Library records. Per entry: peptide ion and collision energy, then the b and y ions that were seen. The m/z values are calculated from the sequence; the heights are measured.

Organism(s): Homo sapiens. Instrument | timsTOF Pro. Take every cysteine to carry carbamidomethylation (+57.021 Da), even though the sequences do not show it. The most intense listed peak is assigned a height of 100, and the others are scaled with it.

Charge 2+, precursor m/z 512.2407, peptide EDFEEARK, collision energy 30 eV
245.077 52 b2
303.214 49 y2
374.251 89 y3
503.294 100 y4
632.336 36 y5
779.405 47 y6
877.369 17 b7
894.432 52 y7

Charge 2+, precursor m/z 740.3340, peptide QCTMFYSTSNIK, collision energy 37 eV
390.144 36 b3
649.352 51 y6
812.415 100 y7
959.483 24 y8
1090.524 17 y9
1191.571 29 y10

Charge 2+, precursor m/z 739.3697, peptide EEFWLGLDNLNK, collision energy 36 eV
259.092 21 b2
374.240 30 y3
406.161 25 b3
488.283 35 y4
592.240 33 b4
603.310 30 y5
705.324 22 b5
716.394 23 y6
773.415 94 y7
886.499 100 y8
1072.579 19 y9
1104.500 18 b9
1219.647 31 y10

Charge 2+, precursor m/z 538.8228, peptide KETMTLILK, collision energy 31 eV
258.145 45 b2
260.197 47 y2
359.193 13 b3
373.281 57 y3
486.365 36 y4
490.233 39 b4
587.413 31 y5
591.281 43 b5
704.365 47 b6
718.453 32 y6
817.449 31 b7
819.501 37 y7
930.533 21 b8
948.543 100 y8